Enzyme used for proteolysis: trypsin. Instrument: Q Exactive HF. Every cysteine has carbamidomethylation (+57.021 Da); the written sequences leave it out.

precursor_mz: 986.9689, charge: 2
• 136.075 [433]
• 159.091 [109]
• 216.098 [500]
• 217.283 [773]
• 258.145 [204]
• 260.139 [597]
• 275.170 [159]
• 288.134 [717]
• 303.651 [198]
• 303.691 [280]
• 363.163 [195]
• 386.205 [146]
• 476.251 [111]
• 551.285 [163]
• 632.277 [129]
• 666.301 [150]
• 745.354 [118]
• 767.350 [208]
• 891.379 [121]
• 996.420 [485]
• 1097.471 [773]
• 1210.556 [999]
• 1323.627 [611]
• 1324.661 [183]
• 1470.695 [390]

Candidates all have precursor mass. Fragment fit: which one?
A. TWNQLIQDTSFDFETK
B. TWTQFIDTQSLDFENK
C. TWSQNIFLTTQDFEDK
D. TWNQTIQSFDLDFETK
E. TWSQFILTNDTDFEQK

Best fit: E

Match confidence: confident, 99%
Fragment ions: {"159.091": "imm W", "216.098": "int. SQ", "258.145": "y2-NH3+", "260.139": "a2+", "275.170": "y2+", "288.134": "b2+", "363.163": "int. SQF", "386.205": "y3-H2O+", "476.251": "int. SQFI", "551.285": "y4+", "632.277": "b5-H2O+", "666.301": "y5+", "745.354": "b6-H2O+", "767.350": "y6+", "996.420": "y8+", "1097.471": "y9+", "1210.556": "y10+", "1323.627": "y11+", "1470.695": "y12+"}